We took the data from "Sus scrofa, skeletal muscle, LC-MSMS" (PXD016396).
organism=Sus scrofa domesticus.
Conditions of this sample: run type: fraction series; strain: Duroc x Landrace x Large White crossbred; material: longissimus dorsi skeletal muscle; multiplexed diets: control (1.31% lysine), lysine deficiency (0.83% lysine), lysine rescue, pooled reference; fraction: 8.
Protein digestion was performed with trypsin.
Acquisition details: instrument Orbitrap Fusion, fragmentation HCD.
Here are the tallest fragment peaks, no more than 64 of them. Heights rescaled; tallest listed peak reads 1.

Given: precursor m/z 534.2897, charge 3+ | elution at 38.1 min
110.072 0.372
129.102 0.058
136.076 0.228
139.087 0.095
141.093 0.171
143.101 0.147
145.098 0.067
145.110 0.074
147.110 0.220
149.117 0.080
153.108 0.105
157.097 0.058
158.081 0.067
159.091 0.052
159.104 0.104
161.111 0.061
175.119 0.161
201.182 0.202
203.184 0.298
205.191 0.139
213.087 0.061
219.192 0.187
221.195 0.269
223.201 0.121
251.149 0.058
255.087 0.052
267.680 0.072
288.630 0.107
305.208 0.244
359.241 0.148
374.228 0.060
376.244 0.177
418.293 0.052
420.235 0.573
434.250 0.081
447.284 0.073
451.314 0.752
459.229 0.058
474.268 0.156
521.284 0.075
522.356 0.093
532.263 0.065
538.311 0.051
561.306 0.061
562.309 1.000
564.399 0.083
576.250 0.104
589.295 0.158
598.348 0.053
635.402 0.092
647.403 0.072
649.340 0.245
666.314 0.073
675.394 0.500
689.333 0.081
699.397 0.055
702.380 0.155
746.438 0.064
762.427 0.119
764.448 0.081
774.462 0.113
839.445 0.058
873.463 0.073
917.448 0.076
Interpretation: [iTRAQ8plex]-DTQLHLDDALR
Certainty: very low
Competing matches: [iTRAQ8plex]-DTQIHLDDALR (very low); [iTRAQ8plex]-DTQLHLDDAIR (very low)
These differ only by I and L, which have the same mass.
Observed mass: 1599.847 Da
Fragment assignments (top candidate): 110.072 = imm H, 175.119 = y1, 359.241 = y3, 420.235 = b1, 474.268 = y4, 521.284 = b2, 589.295 = y5, 649.340 = b3, 702.380 = y6, 762.427 = b4, 839.445 = y7